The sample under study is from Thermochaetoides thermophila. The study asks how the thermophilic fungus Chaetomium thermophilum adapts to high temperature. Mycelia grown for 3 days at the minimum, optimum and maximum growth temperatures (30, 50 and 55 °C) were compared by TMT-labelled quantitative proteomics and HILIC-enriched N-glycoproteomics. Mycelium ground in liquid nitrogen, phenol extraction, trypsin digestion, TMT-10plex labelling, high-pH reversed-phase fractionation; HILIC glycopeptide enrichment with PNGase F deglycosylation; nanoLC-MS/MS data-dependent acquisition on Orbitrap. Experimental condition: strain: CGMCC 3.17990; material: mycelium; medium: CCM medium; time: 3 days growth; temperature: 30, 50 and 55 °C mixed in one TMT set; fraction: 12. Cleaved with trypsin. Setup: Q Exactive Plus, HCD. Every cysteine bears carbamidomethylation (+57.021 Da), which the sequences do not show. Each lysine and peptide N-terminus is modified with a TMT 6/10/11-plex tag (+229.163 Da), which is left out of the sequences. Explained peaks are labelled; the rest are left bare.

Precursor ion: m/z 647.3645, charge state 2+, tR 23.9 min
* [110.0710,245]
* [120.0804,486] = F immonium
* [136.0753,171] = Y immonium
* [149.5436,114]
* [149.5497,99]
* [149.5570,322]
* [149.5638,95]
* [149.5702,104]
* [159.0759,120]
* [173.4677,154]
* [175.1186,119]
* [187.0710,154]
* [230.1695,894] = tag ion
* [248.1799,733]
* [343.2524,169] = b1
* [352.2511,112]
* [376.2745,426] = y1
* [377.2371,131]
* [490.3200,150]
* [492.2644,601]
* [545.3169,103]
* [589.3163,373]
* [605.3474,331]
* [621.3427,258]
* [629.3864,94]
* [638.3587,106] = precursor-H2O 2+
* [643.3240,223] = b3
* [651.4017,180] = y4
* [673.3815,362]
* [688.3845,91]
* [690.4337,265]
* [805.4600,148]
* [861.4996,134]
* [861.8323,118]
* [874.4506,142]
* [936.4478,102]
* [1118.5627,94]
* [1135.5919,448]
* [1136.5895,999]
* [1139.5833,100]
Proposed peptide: IYDFGAK plus a sodium ion in place of a proton (+21.982 Da), site not determined (very weak)